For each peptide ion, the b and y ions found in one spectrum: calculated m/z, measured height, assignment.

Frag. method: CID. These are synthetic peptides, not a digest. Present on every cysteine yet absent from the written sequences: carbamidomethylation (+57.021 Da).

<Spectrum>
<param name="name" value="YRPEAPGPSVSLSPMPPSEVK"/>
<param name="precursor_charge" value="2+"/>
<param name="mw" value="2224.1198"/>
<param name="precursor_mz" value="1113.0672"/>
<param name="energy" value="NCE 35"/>
<x>320.172 375.224 417.224 462.256 546.267 559.309 617.304 656.361 671.344 714.357 719.870 727.882 756.392 771.378 787.402 804.919 833.917 840.437 868.431 884.455 953.485 955.463 971.487 1031.536 1054.532 1084.571 1141.564 1171.603 1254.648 1270.671 1341.680 1357.703 1438.733 1454.756 1511.777 1569.773 1608.830 1666.826 1679.867 1763.879 1808.910 1850.911 1905.963 1979.953</x>
<abundance>2 1 1 1 11 5 13 60 1 1 1 1 1 4 2 1 1 1 1 20 5 2 17 5 12 3 3 12 19 2 26 1 1 3 3 100 20 4 8 1 1 2 11 5</abundance>
<ann>"b2" "y3" "b3" "y4" "b4" "y5" "b5" "y6" "b13(2+)" "b6" "b14(2+)" "y14(2+)" "y15(2+)" "b7" "y7" "y16(2+)" "b16(2+)" "y17(2+)" "b8" "y8" "y19(2+)" "b9" "y9" "y20(2+)" "b10" "y10" "b11" "y11" "b12" "y12" "b13" "y13" "b14" "y14" "y15" "b15" "y16" "b16" "y17" "b17" "y18" "b18" "y19" "b19"</ann>
</Spectrum>

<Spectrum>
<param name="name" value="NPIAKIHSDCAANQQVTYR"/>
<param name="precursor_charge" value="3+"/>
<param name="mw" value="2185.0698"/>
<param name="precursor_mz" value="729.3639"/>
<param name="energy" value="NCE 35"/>
<x>212.103 220.119 319.205 325.187 338.182 387.735 396.224 431.251 439.230 454.733 488.764 490.251 524.319 538.298 568.779 604.298 605.785 637.403 639.817 663.299 666.357 696.838 706.815 760.867 774.462 775.344 794.416 824.897 831.886 861.494 874.431 895.934 908.458 924.955 931.452 976.521 979.496 987.994 1006.486 1036.521 1050.533 1136.552 1207.589 1210.563 1278.626 1325.590 1392.669 1412.622 1520.727</x>
<abundance>4 2 3 19 13 5 16 6 61 7 25 7 6 42 8 23 9 12 27 9 61 38 24 21 18 22 33 23 14 4 35 28 58 8 100 6 35 29 12 7 16 2 2 14 3 2 1 4 1</abundance>
<ann>"b2" "y3(2+)" "b6(2+)" "b3" "y2" "b7(2+)" "b4" "b8(2+)" "y3" "y7(2+)" "b9(2+)" "y8(2+)" "b5" "y4" "b10(2+)" "b11(2+)" "y10(2+)" "b6" "b12(2+)" "y11(2+)" "y5" "b13(2+)" "y12(2+)" "b14(2+)" "b7" "y13(2+)" "y6" "b15(2+)" "y14(2+)" "b8" "b16(2+)" "y15(2+)" "y7" "b17(2+)" "y16(2+)" "b9" "y8" "y17(2+)" "b18(2+)" "y18(2+)" "y9" "b10" "b11" "y10" "b12" "y11" "b13" "y12" "b14"</ann>
</Spectrum>

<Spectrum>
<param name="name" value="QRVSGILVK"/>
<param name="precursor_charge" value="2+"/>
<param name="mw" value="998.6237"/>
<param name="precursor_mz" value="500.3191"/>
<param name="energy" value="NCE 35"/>
<x>147.113 236.137 246.181 265.189 285.167 308.705 321.190 358.239 359.265 377.732 384.235 427.266 436.290 471.267 472.349 528.289 529.371 616.403 641.373 715.471 754.457 853.525 871.572</x>
<abundance>11 1 21 1 4 1 3 1 12 10 2 5 2 4 5 4 3 4 43 8 100 76 5</abundance>
<ann>"y1" "b4(2+)" "y2" "y5(2+)" "b2" "y6(2+)" "b6(2+)" "y7(2+)" "y3" "b7(2+)" "b3" "b8(2+)" "y8(2+)" "b4" "y4" "b5" "y5" "y6" "b6" "y7" "b7" "b8" "y8"</ann>
</Spectrum>

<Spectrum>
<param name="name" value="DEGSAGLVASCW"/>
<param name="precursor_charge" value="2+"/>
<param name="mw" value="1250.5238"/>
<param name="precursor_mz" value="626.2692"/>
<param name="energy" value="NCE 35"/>
<x>205.097 245.077 302.098 365.128 389.130 452.160 460.167 517.189 523.197 630.273 729.341 735.349 792.371 800.378 863.408 887.411 950.440 1007.461 1047.441</x>
<abundance>18 4 4 26 7 46 8 10 100 1 97 4 12 50 13 15 2 6 30</abundance>
<ann>"y1" "b2" "b3" "y2" "b4" "y3" "b5" "b6" "y4" "b7" "b8" "y6" "y7" "b9" "y8" "b10" "y9" "y10" "b11"</ann>
</Spectrum>

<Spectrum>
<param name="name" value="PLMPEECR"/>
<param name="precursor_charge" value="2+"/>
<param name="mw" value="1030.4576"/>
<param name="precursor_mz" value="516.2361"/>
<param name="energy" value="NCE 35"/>
<x>175.119 211.144 297.121 335.150 342.185 345.647 411.168 439.237 464.192 467.710 568.280 593.235 690.288 697.323 821.328 857.353 934.412</x>
<abundance>1 37 3 5 20 4 16 1 2 1 1 2 100 4 41 1 4</abundance>
<ann>"y1" "b2" "y4(2+)" "y2" "b3" "y5(2+)" "y6(2+)" "b4" "y3" "y7(2+)" "b5" "y4" "y5" "b6" "y6" "b7" "y7"</ann>
</Spectrum>